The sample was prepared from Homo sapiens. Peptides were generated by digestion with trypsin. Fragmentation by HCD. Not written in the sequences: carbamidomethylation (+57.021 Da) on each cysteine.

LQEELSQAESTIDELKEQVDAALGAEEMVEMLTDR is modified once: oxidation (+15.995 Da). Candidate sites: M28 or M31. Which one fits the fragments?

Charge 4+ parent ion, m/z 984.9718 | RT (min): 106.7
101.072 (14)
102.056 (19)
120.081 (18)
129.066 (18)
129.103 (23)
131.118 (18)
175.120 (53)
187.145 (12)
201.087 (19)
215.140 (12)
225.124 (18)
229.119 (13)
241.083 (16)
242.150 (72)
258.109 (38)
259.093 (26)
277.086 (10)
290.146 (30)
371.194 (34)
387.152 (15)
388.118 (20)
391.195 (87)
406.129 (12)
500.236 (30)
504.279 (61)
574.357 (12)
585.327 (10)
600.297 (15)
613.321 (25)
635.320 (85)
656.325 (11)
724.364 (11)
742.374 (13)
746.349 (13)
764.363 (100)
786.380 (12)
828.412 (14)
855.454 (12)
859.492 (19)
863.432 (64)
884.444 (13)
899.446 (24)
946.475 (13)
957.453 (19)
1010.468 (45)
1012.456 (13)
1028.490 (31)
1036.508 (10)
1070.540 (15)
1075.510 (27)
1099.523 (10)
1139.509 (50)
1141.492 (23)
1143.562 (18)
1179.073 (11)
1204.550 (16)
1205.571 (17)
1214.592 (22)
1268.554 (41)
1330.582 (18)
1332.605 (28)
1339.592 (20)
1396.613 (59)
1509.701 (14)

The assignment to M28 agrees with y5 at 635.320, y6 at 764.363 and y7 at 863.432, while the assignment to M31 does not. Localized to M28: LQEELSQAESTIDELKEQVDAALGAEEM[+15.9949]VEMLTDR.

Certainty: very high
Peak labels: imm(Q) 101.072, imm(E) 102.056, GA internal 129.066, y1 175.120, TI-CO internal 187.145, AE internal 201.087, TI internal 215.140, b2-NH3 225.124, ID internal 229.119, EE-H2O internal 241.083, b2 242.150, QE internal 258.109, EE internal 259.093, EM[+15.9949] internal 277.086, y2 290.146, b3 371.194, QEE internal 387.152, EEM[+15.9949]-H2O internal 388.118, y3 391.195, EEM[+15.9949] internal 406.129, b4 500.236, y4 504.279, a5 585.327, b5 613.321, y5 635.320, y6-H2O 746.349, y6 764.363, b7 828.412, y7 863.432, b8 899.446, y8-CH4SO 946.475, y8 1010.468, b9 1028.490, b18^2 1036.508, y9-CH4SO 1075.510, y9 1139.509, b20^2 1143.562, b21^2 1179.073, y10-CH4SO 1204.550, b22^2 1214.592, y10 1268.554, y12-CH4SO 1332.605, y11 1339.592, y12 1396.613, y13 1509.701